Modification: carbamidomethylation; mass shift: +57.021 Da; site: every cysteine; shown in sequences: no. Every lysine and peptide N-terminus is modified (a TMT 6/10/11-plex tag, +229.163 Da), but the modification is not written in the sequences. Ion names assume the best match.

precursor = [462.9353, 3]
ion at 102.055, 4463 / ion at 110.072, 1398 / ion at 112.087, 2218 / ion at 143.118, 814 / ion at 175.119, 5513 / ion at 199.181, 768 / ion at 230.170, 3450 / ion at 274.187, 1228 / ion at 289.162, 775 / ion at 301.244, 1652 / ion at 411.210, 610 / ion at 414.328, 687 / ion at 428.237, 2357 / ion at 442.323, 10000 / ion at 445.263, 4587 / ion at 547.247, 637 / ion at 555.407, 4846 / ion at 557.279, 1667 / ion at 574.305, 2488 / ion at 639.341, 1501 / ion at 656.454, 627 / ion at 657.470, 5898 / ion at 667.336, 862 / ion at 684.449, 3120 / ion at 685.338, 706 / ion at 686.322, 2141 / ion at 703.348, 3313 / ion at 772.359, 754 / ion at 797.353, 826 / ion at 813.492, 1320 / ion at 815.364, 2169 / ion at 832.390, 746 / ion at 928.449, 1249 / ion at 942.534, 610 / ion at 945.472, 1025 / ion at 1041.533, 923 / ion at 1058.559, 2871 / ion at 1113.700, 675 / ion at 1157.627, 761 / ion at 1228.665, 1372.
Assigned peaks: 175.119 y1, 445.263 y3, 574.305 y4, 703.348 y5, 832.390 y6, 945.472 y7, 1058.559 y8, 442.323 b2, 555.407 b3, 684.449 b4, 813.492 b5, 942.534 b6, 428.237 y3-17, 557.279 y4-17, 685.338 y5-18, 686.322 y5-17, 815.364 y6-17, 928.449 y7-17, 1041.533 y8-17, 301.244 a1, 414.328 a2, 656.454 a4, 102.055 imm. E, 112.087 imm. R-17, 230.170 whole tag
Rank 1: VLLEEENRR (prob. 0.50) / VILEEENRR (prob. 0.50)
Mass alone cannot separate the I and L versions.
Measured neutral mass: 1385.784 Da

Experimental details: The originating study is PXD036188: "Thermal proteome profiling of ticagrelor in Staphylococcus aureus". The material is from Staphylococcus aureus. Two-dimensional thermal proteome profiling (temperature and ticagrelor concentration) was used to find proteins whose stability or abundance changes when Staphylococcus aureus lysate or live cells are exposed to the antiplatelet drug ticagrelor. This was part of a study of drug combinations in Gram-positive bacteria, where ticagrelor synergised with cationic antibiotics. Sample details: tmt mix: ticagrelor doses and temperatures (2D thermal proteome profiling). Protein digestion was performed with trypsin. Recorded on Q Exactive.